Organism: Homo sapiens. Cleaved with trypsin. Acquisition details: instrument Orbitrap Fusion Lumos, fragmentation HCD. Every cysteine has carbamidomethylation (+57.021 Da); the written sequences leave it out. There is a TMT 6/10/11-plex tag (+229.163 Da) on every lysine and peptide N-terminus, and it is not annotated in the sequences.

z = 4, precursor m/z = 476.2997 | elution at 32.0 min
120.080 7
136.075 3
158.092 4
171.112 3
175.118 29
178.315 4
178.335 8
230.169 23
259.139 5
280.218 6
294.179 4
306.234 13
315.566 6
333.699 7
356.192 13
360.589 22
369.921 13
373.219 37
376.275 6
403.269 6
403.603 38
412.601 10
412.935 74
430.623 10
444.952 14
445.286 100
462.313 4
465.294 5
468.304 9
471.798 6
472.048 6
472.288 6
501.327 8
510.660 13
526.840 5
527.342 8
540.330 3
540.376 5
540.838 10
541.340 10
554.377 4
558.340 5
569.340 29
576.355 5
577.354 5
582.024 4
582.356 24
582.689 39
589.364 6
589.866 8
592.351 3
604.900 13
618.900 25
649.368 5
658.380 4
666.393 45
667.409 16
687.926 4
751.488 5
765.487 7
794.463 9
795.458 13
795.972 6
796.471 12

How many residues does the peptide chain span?
10 amino acid residues.

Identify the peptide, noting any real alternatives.
KKYEPPVPTR - 99%

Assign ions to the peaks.
136.075 immonium Y, 158.092 y1-NH3, 175.118 y1, 230.169 whole tag, 259.139 y2-NH3, 294.179 int. PPV, 315.566 b2+++, 333.699 y6++, 356.192 y3-NH3, 369.921 b3+++, 373.219 y3, 412.935 b4+++, 445.286 b5+++, 471.798 precursor-H2O++++, 472.048 precursor-NH3++++, 472.288 y4, 510.660 b7+++, 554.377 b3++, 569.340 y5, 618.900 b4++, 649.368 y6-NH3, 658.380 y9++, 666.393 y6, 765.487 b7++

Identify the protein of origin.
26S proteasome regulatory subunit 4 (PSMC1, P62191), residues 23 to 32.